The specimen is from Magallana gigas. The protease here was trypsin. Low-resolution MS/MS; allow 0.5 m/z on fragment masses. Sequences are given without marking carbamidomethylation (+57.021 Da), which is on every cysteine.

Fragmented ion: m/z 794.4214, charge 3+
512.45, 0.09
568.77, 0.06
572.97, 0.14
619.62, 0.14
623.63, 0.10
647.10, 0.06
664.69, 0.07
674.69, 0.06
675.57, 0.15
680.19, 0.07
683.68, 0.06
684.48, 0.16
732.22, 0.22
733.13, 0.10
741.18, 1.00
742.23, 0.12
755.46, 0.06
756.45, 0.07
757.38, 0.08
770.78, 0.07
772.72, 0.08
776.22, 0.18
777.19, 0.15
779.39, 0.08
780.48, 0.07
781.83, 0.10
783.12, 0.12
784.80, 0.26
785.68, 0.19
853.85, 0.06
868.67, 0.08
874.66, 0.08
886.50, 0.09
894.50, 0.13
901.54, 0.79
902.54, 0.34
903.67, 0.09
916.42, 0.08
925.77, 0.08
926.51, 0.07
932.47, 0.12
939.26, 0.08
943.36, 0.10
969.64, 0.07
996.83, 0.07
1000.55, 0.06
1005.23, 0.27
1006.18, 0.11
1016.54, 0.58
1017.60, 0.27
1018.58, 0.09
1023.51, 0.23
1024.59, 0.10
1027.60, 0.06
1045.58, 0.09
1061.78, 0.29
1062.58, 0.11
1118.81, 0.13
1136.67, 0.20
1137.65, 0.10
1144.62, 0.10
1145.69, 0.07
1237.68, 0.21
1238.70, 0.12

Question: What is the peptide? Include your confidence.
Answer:
* NNEGRLPLELTKDPECAALIK, probability 99%

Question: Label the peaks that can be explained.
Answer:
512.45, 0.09 [b9 2+]
568.77, 0.06 [b10 2+]
572.97, 0.14 [y10 2+]
619.62, 0.14 [b11 2+]
623.63, 0.10 [y11 2+]
647.10, 0.06 [?]
664.69, 0.07 [?]
674.69, 0.06 [?]
675.57, 0.15 [y6 or y18 3+]
680.19, 0.07 [y12 2+]
683.68, 0.06 [b12 2+]
684.48, 0.16 [b6]
732.22, 0.22 [?]
733.13, 0.10 [?]
741.18, 1.00 [b13 2+]
742.23, 0.12 [?]
755.46, 0.06 [?]
756.45, 0.07 [?]
757.38, 0.08 [?]
770.78, 0.07 [?]
772.72, 0.08 [?]
776.22, 0.18 [?]
777.19, 0.15 [?]
779.39, 0.08 [?]
780.48, 0.07 [?]
781.83, 0.10 [?]
783.12, 0.12 [?]
784.80, 0.26 [?]
785.68, 0.19 [?]
853.85, 0.06 [?]
868.67, 0.08 [?]
874.66, 0.08 [?]
886.50, 0.09 [?]
894.50, 0.13 [b8]
901.54, 0.79 [y8]
902.54, 0.34 [y8 M+1]
903.67, 0.09 [?]
916.42, 0.08 [?]
925.77, 0.08 [?]
926.51, 0.07 [?]
932.47, 0.12 [?]
939.26, 0.08 [?]
943.36, 0.10 [?]
969.64, 0.07 [b17 2+]
996.83, 0.07 [?]
1000.55, 0.06 [?]
1005.23, 0.27 [b18 2+]
1006.18, 0.11 [?]
1016.54, 0.58 [y9]
1017.60, 0.27 [y9 M+1]
1018.58, 0.09 [?]
1023.51, 0.23 [b9]
1024.59, 0.10 [b9 M+1]
1027.60, 0.06 [?]
1045.58, 0.09 [?]
1061.78, 0.29 [b19 2+]
1062.58, 0.11 [?]
1118.81, 0.13 [?]
1136.67, 0.20 [b10]
1137.65, 0.10 [b10 M+1]
1144.62, 0.10 [y10]
1145.69, 0.07 [y10 M+1]
1237.68, 0.21 [b11]
1238.70, 0.12 [b11 M+1]

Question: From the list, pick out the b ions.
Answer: b6, b8, b9, b10, b11, b12, b13, b17, b18 and b19.